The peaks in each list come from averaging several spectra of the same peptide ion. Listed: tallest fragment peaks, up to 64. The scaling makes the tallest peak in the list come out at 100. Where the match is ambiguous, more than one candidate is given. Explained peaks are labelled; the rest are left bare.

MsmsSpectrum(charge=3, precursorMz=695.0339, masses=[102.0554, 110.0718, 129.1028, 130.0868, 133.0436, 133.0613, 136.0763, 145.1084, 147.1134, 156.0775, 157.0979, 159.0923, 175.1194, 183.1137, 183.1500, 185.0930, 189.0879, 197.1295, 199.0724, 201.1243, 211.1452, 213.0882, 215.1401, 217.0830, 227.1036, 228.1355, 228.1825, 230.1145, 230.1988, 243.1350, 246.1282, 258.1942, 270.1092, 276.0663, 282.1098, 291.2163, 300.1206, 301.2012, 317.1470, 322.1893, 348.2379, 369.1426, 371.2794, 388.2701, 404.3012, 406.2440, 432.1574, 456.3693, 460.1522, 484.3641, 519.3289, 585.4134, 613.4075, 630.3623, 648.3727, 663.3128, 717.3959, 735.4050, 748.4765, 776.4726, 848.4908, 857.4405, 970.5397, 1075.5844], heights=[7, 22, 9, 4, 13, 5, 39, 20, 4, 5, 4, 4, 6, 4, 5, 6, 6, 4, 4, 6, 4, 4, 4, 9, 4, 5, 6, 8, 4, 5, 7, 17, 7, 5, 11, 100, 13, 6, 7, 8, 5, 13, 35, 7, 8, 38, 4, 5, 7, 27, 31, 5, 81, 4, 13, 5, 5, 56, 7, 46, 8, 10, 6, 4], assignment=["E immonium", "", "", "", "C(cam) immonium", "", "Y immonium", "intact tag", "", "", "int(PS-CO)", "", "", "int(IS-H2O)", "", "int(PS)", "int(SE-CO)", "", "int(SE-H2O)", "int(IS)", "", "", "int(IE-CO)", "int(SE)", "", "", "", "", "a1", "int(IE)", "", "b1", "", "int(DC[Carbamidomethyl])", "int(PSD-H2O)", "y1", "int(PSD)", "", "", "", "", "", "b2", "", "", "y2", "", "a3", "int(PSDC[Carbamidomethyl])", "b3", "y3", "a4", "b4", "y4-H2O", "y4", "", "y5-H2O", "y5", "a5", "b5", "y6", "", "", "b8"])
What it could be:
#1 [iTRAQ4plex]-LIIEYPSDC[Carbamidomethyl]ISEIDK[iTRAQ4plex], probability 0.99
Monoisotopic mass: 2082.0798 Da | Explained intensity: 77% | Backbone bonds with an ion: 12 of 14 | Order not fixed by the main ion series: P6-D8

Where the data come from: The sample originates from Plasmodium falciparum. Fragmentation type: HCD.